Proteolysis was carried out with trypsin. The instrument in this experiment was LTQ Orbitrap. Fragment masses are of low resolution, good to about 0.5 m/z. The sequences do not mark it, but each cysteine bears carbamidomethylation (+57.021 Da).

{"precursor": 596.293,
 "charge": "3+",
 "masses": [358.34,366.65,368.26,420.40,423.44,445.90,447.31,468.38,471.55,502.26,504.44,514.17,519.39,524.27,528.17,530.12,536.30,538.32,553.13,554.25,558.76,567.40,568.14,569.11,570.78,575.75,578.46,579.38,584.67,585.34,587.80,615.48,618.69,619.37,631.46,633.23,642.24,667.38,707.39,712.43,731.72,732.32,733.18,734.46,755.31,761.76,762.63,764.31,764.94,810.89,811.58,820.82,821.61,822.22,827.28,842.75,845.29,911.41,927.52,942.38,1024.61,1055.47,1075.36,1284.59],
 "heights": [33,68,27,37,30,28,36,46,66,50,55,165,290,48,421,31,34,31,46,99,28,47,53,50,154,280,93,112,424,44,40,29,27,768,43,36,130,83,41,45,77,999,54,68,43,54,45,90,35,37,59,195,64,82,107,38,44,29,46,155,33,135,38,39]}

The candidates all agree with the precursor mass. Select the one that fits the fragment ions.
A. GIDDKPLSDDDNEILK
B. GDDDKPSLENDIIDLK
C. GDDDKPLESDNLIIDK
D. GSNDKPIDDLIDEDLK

Final answer: D, GSNDKPIDDLIDEDLK. Number of matched b and y ions: 9 for A, 4 for B, 4 for C and 22 for D.

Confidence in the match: 99%
Ions assigned:
| m/z | ion |
|---|---|
| 366.65 | y6++ |
| 502.26 | b5+ |
| 519.39 | b10-H2O++ |
| 528.17 | b10++ |
| 538.32 | y9++ |
| 575.75 | b11-H2O++ |
| 584.67 | b11++ |
| 619.37 | y5+ |
| 642.24 | b12++ |
| 712.43 | b7+ |
| 732.32 | y6+ |
| 733.18 | y6+ isotope |
| 764.31 | b14++ |
| 820.82 | b15++ |
| 822.22 | y14++ |
| 827.28 | b8+ |
| 942.38 | b9+ |
| 1055.47 | b10+ |